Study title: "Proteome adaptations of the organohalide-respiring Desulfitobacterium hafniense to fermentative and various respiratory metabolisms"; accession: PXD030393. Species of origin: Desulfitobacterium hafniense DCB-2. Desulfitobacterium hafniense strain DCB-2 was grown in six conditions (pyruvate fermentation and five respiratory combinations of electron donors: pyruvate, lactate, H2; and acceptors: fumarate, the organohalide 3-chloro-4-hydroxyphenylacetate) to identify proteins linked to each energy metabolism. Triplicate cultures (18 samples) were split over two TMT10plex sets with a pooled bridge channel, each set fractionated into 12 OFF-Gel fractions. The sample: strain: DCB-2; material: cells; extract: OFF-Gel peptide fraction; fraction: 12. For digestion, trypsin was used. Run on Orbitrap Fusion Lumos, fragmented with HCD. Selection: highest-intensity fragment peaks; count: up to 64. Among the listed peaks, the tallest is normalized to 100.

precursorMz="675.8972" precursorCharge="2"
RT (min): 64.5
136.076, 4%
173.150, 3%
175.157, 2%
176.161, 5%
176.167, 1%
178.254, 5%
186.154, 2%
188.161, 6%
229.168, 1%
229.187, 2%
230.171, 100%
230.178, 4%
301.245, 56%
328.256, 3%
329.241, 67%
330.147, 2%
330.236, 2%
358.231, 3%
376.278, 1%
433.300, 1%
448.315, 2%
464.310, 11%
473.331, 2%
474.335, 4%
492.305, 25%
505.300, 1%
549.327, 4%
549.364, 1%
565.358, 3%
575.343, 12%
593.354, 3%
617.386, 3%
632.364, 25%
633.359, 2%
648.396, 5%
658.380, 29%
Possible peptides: {"[TMT6plex]-QFQTPSGK[TMT6plex]": "probable"}
Mods: a TMT 6/10/11-plex tag on the N-terminus and a TMT 6/10/11-plex tag on K8 | Elemental formula: C55[13C]8H101N13[15N]2O17 | Precursor error: +6.6 ppm | Share of listed intensity explained: 28% | Organism: Desulfitobacterium hafniense | Observed mass: 1349.780 Da | Order not fixed by the main ion series: P5-S6
Fragment annotation:
376.278  y1
433.300  y2
617.386  y4
358.231  b1
505.300  b2
633.359  b3
330.236  a1
230.171  whole tag